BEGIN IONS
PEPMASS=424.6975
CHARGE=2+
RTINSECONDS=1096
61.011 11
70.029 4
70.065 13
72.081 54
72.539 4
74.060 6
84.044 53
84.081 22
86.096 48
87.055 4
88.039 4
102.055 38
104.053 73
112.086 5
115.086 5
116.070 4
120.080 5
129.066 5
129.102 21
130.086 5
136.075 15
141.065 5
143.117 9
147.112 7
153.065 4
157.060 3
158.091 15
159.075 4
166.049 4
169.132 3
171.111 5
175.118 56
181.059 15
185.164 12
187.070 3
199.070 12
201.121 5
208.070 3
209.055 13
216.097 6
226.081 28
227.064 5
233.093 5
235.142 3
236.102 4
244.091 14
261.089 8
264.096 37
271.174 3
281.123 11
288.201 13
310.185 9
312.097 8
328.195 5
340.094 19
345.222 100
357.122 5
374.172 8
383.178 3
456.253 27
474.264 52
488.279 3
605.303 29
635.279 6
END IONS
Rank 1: ENMEGLR - firm
Mods: none
Molecular formula: C33H57N11O13S
Monoisotopic mass: 847.3858 Da
Precursor error: -6.3 ppm
Backbone bonds with an ion: 5 of 6
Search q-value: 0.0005
Organism: Nitrospira moscoviensis
Precursor neutral mass: 847.380 Da
Fragment ions: y3 at 345.222, immonium M at 104.053, y1 at 175.118, immonium E-H2O at 84.044, y4 at 474.264, immonium L/I at 86.096, a1 at 102.055, y5 at 605.303, b2-H2O at 226.081, y4-H2O at 456.253, y1-NH3 at 158.091, b2 at 244.091, y2 at 288.201, int. GL-CO at 143.117, int. ME at 261.089, a2 at 216.097, b3-H2O at 357.122, int. GL at 171.111, immonium R-NH3 at 112.086, b2-NH3 at 227.064, y3-NH3 at 328.195, int. ME-CO at 233.093, immonium N at 87.055, int. EG-CO at 159.075, int. EG at 187.070, y2-NH3 at 271.174

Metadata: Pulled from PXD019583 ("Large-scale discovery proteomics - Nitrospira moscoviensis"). Sample from Nitrospira moscoviensis. Recorded for this sample: run type: fraction series; strain: M-1; genome: NZ_CP011801.1; material: cells; medium: NOB mineral salts medium with nitrite; setting: membrane bioreactor, steady state; extract: soluble protein fraction, high pH reversed-phase fractionated; fraction: high pH fraction 1. Digestion was done with trypsin. The instrument was Q Exactive.